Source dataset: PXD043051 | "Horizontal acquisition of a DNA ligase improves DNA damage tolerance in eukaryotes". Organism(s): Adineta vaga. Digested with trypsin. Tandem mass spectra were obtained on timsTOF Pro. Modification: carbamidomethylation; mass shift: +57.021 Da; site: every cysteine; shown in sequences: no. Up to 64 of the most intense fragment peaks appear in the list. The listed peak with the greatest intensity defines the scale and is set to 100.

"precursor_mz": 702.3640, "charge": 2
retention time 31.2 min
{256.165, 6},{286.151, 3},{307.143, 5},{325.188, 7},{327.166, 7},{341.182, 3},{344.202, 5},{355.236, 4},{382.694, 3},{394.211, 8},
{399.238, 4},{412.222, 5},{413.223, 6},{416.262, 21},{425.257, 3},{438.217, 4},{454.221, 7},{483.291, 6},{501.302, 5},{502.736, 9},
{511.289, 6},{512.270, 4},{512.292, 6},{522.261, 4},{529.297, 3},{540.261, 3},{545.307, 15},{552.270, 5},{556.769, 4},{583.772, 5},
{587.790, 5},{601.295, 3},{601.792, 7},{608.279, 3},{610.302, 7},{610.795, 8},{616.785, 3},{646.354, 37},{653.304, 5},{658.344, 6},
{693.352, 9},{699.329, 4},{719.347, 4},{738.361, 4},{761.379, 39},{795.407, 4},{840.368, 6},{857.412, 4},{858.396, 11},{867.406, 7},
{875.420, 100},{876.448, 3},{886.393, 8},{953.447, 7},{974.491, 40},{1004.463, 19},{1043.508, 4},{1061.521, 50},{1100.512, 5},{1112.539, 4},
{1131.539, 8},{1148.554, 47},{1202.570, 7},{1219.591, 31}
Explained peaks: 416.26 y3, 545.31 y4, 646.35 y5, 761.38 y6, 875.42 y7, 438.22 y7^2, 974.49 y8, 1061.52 y9, 1148.55 y10, 1219.59 y11, 610.30 y11^2, 256.17 b3, 529.30 b6, 286.15 y2-NH3, 399.24 y3-NH3, 857.41 y7-H2O, 858.40 y7-NH3, 1043.51 y9-H2O, 522.26 y9-H2O^2, 1131.54 y10-NH3, 1202.57 y11-NH3, 601.30 y11-H2O^2, 601.79 y11-NH3^2, 325.19 b4-H2O, 412.22 b5-H2O, 511.29 b6-H2O, 501.30 a6, 693.35 p-H2O^2
Peptide call: ALASSVNDTELQR (0.99)
Share of listed intensity explained: 71%
Observed mass: 1402.713 Da